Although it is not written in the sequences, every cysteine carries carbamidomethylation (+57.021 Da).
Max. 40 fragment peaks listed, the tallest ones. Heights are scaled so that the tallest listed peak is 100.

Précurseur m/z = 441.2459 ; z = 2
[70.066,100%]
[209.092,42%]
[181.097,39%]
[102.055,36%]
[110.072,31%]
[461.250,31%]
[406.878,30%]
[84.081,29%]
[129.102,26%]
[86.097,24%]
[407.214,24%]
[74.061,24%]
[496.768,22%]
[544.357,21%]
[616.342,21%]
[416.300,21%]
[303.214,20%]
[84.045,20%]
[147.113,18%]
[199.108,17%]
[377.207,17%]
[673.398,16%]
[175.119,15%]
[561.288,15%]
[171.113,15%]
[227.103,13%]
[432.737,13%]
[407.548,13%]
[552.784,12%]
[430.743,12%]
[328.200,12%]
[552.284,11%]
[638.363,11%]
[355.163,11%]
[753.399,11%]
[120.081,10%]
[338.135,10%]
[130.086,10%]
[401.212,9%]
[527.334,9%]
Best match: [-18.0106]-EPEQLRK [doubtful, 35%]
Observed mass: 880.477 Da
Peak annotations: 70.066 (P immonium), 84.045 (a1), 84.081 (K-NH3 immonium), 86.097 (L/I immonium), 102.055 (E immonium), 129.102 (y1-H2O), 130.086 (y1-NH3), 147.113 (y1), 181.097 (a2), 199.108 (internal PE-CO), 209.092 (b2), 227.103 (internal PE), 303.214 (y2), 328.200 (y5-H2O++), 338.135 (b3), 355.163 (internal PEQ), 416.300 (y3), 432.737 (prec-NH3++), 527.334 (y4-NH3), 544.357 (y4), 673.398 (y5)

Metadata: organism=Homo sapiens. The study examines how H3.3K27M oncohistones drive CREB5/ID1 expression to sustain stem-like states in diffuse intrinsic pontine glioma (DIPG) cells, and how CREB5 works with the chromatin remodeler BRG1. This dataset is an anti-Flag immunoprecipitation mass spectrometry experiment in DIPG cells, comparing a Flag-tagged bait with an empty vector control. For digestion, trypsin was used. Mass spectrometer: Q Exactive HF. Fragmentation method: HCD.